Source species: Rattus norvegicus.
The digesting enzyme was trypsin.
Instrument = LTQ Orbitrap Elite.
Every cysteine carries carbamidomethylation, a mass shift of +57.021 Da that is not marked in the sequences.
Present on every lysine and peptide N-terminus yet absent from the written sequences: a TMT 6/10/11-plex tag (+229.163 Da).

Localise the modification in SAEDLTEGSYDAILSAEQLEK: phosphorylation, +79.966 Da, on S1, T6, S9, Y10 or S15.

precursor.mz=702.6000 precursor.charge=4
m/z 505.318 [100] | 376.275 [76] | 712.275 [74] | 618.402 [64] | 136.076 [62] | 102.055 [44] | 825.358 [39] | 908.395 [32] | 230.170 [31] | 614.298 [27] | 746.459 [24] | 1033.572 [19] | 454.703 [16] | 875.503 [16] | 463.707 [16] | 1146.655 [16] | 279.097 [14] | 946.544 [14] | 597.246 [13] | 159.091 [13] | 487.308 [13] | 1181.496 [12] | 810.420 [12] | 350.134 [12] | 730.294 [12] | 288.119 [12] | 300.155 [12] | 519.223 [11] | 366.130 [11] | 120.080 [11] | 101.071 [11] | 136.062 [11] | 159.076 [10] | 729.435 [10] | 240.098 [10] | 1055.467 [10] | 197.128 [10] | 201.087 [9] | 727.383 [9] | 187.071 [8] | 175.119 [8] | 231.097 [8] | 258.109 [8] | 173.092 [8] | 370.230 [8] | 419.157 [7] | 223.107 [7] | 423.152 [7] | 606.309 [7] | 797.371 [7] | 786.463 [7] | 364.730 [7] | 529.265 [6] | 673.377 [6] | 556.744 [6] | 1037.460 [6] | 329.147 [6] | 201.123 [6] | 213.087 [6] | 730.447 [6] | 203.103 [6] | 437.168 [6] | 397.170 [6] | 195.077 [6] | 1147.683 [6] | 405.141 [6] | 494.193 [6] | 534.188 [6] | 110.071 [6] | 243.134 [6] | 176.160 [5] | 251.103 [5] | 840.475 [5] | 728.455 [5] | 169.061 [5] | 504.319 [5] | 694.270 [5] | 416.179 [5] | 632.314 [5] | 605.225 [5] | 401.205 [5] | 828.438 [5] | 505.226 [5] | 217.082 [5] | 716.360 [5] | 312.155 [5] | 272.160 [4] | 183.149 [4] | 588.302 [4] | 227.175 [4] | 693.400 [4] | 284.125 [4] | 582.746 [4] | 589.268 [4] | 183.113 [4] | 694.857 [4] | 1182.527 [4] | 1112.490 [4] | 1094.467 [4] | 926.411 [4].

For b3 at 597.246, b4 at 712.275 and b5 at 825.358, S1 gives a match and placement on T6 gives none. For b3 at 597.246, b4 at 712.275 and b5 at 825.358, S1 gives a match and placement on S9 gives none. Fits S1, not Y10: b3 at 597.246, b4 at 712.275 and b5 at 825.358. The location is S1: S(+79.97)AEDLTEGSYDAILSAEQLEK.

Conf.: 99%
Ion assignments: y1 +K (376.275); y2 +E (505.318); y3 +L (618.402); y4 +Q (746.459); y5 +E (875.503); y6 +A (946.544); y7 +S (1033.572); y8 +L (1146.655); b1 +S(+79.97) (397.170); b3 +AE (597.246); b4 +D (712.275); b5 +L (825.358); b6 +T (926.411); y2-H2O (487.308); y4-H2O (728.455); y4-NH3 (729.435); y4-H2O^2 (364.730); b2-H3PO4 (370.230); b4-H3PO4 (614.298); b4-H2O (694.270); b5-H3PO4 (727.383); b6-H2O (908.395); b8-H2O (1094.467); b9-H2O (1181.496); int SA (159.076); int EG-H2O (169.061); int AE-CO (173.092); int LS-H2O (183.113); int EG (187.071); int AE (201.087); int LS (201.123); int TE-CO (203.103); int TE-H2O (213.087); int SY-CO (223.107); int IL (227.175); int TE (231.097); int EQ-H2O (240.098); int LE (243.134); int SY (251.103); int EQ (258.109); int LSA (272.160); int YD (279.097); int TEG (288.119); int DAI (300.155); int AEQ (329.147); int YDA (350.134); int SYD (366.130); int LTEG (401.205); int SAEQ (416.179); int GSYD (423.152); int EGSY (437.168); imm Q (101.071); imm E (102.055); imm Y (136.076); cleaved tag (230.170)